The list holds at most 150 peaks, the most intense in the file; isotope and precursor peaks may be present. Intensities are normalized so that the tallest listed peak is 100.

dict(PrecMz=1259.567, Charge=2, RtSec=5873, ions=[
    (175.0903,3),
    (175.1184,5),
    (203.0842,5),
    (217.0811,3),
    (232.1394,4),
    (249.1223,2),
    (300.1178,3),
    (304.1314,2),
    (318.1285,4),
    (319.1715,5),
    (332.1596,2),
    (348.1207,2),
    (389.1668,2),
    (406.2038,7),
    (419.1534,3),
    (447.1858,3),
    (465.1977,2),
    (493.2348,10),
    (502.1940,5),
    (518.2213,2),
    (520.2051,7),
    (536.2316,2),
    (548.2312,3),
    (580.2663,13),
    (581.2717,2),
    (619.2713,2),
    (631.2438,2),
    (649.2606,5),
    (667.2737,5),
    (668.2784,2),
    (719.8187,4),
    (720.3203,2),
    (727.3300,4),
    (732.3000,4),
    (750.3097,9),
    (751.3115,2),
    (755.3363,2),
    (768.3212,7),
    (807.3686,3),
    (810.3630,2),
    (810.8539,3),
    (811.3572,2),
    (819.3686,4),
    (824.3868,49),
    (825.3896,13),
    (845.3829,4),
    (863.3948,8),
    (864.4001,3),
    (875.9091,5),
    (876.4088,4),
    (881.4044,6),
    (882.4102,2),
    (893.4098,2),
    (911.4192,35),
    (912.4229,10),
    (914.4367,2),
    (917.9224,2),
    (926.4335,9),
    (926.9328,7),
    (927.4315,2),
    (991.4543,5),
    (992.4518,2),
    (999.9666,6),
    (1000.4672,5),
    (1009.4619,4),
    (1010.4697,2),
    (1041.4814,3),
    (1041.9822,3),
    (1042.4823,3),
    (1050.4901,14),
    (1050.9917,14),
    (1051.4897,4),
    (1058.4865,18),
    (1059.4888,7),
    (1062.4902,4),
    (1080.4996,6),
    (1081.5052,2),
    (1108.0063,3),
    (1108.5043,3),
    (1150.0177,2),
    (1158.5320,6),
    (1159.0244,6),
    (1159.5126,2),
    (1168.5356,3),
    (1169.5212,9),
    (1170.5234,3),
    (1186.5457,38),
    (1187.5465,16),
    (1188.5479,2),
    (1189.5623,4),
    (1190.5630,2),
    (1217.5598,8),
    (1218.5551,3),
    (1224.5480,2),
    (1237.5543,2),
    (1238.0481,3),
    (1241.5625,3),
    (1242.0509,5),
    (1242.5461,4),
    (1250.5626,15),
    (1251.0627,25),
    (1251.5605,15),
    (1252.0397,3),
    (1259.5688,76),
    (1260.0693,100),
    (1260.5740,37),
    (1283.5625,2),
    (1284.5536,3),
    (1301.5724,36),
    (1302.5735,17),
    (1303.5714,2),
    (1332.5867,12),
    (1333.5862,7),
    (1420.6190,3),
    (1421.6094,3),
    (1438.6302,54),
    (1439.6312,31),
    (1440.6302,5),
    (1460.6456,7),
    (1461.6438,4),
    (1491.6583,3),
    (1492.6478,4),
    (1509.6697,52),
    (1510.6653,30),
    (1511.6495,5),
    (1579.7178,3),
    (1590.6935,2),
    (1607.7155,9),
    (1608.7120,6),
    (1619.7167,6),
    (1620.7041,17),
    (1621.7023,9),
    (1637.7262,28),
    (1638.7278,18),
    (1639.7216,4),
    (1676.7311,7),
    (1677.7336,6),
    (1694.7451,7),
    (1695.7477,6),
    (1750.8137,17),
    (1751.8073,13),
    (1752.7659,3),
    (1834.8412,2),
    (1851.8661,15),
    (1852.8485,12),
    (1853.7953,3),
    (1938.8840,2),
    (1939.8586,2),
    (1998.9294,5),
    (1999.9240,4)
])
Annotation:
| m/z | ion |
|---|---|
| 175.1184 | y1 |
| 232.1394 | y2 |
| 319.1715 | y3 |
| 406.2038 | y4 |
| 493.2348 | y5 |
| 580.2663 | y6 |
| 727.3300 | y7 |
| 824.3868 | y8 |
| 911.4192 | y9 |
| 1058.4865 | y10 |
| 1186.5457 | y11 |
| 1301.5724 | y12 |
| 1438.6302 | y13 |
| 719.8187 | y13^2 |
| 1509.6697 | y14 |
| 755.3363 | y14^2 |
| 1637.7262 | y15 |
| 819.3686 | y15^2 |
| 1750.8137 | y16 |
| 875.9091 | y16^2 |
| 1851.8661 | y17 |
| 926.4335 | y17^2 |
| 1998.9294 | y18 |
| 999.9666 | y18^2 |
| 1050.4901 | y19^2 |
| 1108.0063 | y20^2 |
| 1158.5320 | y21^2 |
| 203.0842 | b2 |
| 304.1314 | b3 |
| 520.2051 | b5 |
| 667.2737 | b6 |
| 768.3212 | b7 |
| 881.4044 | b8 |
| 1009.4619 | b9 |
| 1080.4996 | b10 |
| 1217.5598 | b11 |
| 1332.5867 | b12 |
| 1460.6456 | b13 |
| 1607.7155 | b14 |
| 1694.7451 | b15 |
| 807.3686 | y8-NH3 |
| 893.4098 | y9-H2O |
| 1168.5356 | y11-H2O |
| 1169.5212 | y11-NH3 |
| 1283.5625 | y12-H2O |
| 1284.5536 | y12-NH3 |
| 1420.6190 | y13-H2O |
| 1421.6094 | y13-NH3 |
| 1491.6583 | y14-H2O |
| 1492.6478 | y14-NH3 |
| 1619.7167 | y15-H2O |
| 1620.7041 | y15-NH3 |
| 810.3630 | y15-H2O^2 |
| 810.8539 | y15-NH3^2 |
| 1834.8412 | y17-NH3 |
| 917.9224 | y17-NH3^2 |
| 1150.0177 | y21-NH3^2 |
| 502.1940 | b5-H2O |
| 649.2606 | b6-H2O |
| 750.3097 | b7-H2O |
| 863.3948 | b8-H2O |
| 991.4543 | b9-H2O |
| 1062.4902 | b10-H2O |
| 1590.6935 | b14-NH3 |
| 1676.7311 | b15-H2O |
| 175.0903 | a2 |
| 1189.5623 | a11 |
| 1579.7178 | a14 |
| 1250.5626 | precursor-H2O^2 |
| 1259.5688 | precursor^2 |
| 217.0811 | TD internal |
| 249.1223 | TF internal |
| 300.1178 | TDT-H2O internal |
| 318.1285 | TDT internal |
| 332.1596 | FSP internal |
| 348.1207 | MTD internal |
| 465.1977 | TDTF internal |
| 581.2717 | y6 M+1 |
| 668.2784 | b6 M+1 |
| 720.3203 | y13^2 M+1 |
| 751.3115 | b7-H2O M+1 |
| 811.3572 | y15-NH3^2 M+1 |
| 825.3896 | y8 M+1 |
| 864.4001 | b8-H2O M+1 |
| 876.4088 | y16^2 M+1 |
| 882.4102 | b8 M+1 |
| 912.4229 | y9 M+1 |
| 926.9328 | y17^2 M+1 |
| 927.4315 | y17^2 M+2 |
| 992.4518 | b9-H2O M+1 |
| 1000.4672 | y18^2 M+1 |
| 1010.4697 | b9 M+1 |
| 1050.9917 | y19^2 M+1 |
| 1051.4897 | y19^2 M+2 |
| 1059.4888 | y10 M+1 |
| 1081.5052 | b10 M+1 |
| 1108.5043 | y20^2 M+1 |
| 1159.0244 | y21^2 M+1 |
| 1170.5234 | y11-NH3 M+1 |
| 1187.5465 | y11 M+1 |
| 1188.5479 | y11 M+2 |
| 1190.5630 | a11 M+1 |
| 1218.5551 | b11 M+1 |
| 1251.0627 | precursor-H2O^2 M+1 |
| 1251.5605 | precursor-H2O^2 M+2 |
| 1260.0693 | precursor^2 M+1 |
| 1260.5740 | precursor^2 M+2 |
| 1302.5735 | y12 M+1 |
| 1303.5714 | y12 M+2 |
| 1333.5862 | b12 M+1 |
| 1439.6312 | y13 M+1 |
| 1440.6302 | y13 M+2 |
| 1461.6438 | b13 M+1 |
| 1510.6653 | y14 M+1 |
| 1608.7120 | b14 M+1 |
| 1621.7023 | y15-NH3 M+1 |
| 1638.7278 | y15 M+1 |
| 1639.7216 | y15 M+2 |
| 1677.7336 | b15-H2O M+1 |
| 1695.7477 | b15 M+1 |
| 1751.8073 | y16 M+1 |
| 1999.9240 | y18 M+1 |
Sequences that fit:
- AMTDTFTLQAHDQFSPFSSSSGR, 99%
PTMs: none; Monoisotopic mass: 2517.1231 Da; Protein match: Methylcrotonoyl-CoA carboxylase subunit alpha, mitochondrial (MCCC1, Q96RQ3); Taxon: Homo sapiens; Precursor neutral mass: 2517.119 Da; Order not shown by the fragments: A1-M2

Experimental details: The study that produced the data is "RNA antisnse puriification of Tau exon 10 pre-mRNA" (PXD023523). The sample derives from Homo sapiens. Recorded for this sample: strain: SH-SY5Y; material: cells; genotype: stably expressing Tau minigene; treatment: Tau minigene pre-mRNA probe pull-down; extract: RNA antisense purification after UV crosslinking. Proteolytic enzyme: trypsin. Tandem mass spectra were obtained on Q Exactive HF by means of HCD fragmentation.